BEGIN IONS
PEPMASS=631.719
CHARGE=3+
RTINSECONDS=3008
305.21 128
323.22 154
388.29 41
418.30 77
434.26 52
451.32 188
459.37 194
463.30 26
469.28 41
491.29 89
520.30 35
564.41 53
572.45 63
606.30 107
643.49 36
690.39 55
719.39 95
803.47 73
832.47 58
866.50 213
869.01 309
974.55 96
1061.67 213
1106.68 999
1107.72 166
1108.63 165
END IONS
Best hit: (tmtpro)-EGDLIAAQARLK(tmtpro)
Assignment confidence: 0.99
Mods: a TMTpro tag on the N-terminus and a TMTpro tag on K12; Elemental formula: C71[13C]14H147N19[15N]4O24; Theoretical neutral mass: 1892.1340 Da; Share of listed intensity explained: 27%; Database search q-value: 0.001; Order not shown by the fragments: G2-D3, Q8-R10
Marked peaks: 305.21 [whole tag] | 434.26 [b(1)] | 451.32 [y(1)] | 564.41 [y(2)] | 606.30 [b(3)] | 719.39 [b(4)] | 832.47 [b(5)] | 974.55 [b(7)] | 1061.67 [y(7)]

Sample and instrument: Organism of origin: Homo sapiens. Experimental condition: run type: fraction series; extract: whole proteome (no phospho-enrichment); tmt channels: vehicle (DMSO) or ALK inhibitor (AL1), monoculture or coculture with fibroblasts, 4 replicates each; fraction: 01. The protease used was trypsin. The mass spectrometer used for acquisition was Q Exactive.